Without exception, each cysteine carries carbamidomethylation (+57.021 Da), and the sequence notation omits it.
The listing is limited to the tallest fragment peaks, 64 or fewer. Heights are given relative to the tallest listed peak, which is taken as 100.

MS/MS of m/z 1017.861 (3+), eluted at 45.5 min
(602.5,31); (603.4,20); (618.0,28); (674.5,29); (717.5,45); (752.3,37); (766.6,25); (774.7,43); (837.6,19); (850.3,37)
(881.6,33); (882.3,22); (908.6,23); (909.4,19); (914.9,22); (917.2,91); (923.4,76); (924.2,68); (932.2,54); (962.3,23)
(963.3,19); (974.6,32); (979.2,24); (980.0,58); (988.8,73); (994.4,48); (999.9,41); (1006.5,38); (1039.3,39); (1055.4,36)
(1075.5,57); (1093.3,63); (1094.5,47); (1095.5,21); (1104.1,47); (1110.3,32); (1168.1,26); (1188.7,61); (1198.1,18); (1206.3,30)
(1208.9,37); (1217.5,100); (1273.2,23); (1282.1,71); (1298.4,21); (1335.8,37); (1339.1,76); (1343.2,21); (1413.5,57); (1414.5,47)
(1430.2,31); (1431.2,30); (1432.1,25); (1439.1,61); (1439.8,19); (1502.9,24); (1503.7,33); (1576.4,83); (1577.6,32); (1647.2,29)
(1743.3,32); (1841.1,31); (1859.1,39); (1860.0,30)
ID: GAHQVTETGIVLNNNPAFLTEQVENSLR (almost certain)
PTMs: none; Chemical formula: C131H211N39O45; Monoisotopic mass: 3050.5421 Da; Intensity explained: 44%; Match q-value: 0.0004; Protein match: Aryl-alcohol dehydrogenase-like predicted oxidoreductase (C8U37_1303, A0A2T5I8X1); Organism: Trichococcus patagoniensis; Order taken from the database: G1-I10, P16-A17, S26-L27
Ions assigned: 618.0 [y5], 717.5 [y6], 774.7 [b15^2], 914.9 [y16-17^2 or y16-18^2], 923.4 [y16^2], 974.6 [y8], 980.0 [y17^2], 988.8 [b19^2], 994.4 [b10], 1075.5 [y9], 1093.3 [b11], 1094.5 [b11 isotope], 1104.1 [b21^2], 1168.1 [b22^2], 1188.7 [y10], 1217.5 [b23^2], 1273.2 [b24-18^2], 1282.1 [b24^2], 1335.8 [y11], 1339.1 [b25^2], 1439.1 [b27^2], 1503.7 [y13]

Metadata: The origin of the sample is Trichococcus patagoniensis. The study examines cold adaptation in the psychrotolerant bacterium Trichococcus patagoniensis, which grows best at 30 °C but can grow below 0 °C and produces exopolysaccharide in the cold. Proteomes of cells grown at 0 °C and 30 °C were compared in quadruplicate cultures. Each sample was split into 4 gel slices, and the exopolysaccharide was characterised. Sample details: strain: DSM 18806T; material: cells; treatment: growth at 30 °C; extract: French press lysate, in-gel tryptic digest; fraction: gel slice c. Cleaved with trypsin. Mass spectrometer: LTQ Orbitrap. Fragmentation method: CID. Fragments were measured at unit resolution, so match them within 0.5 m/z.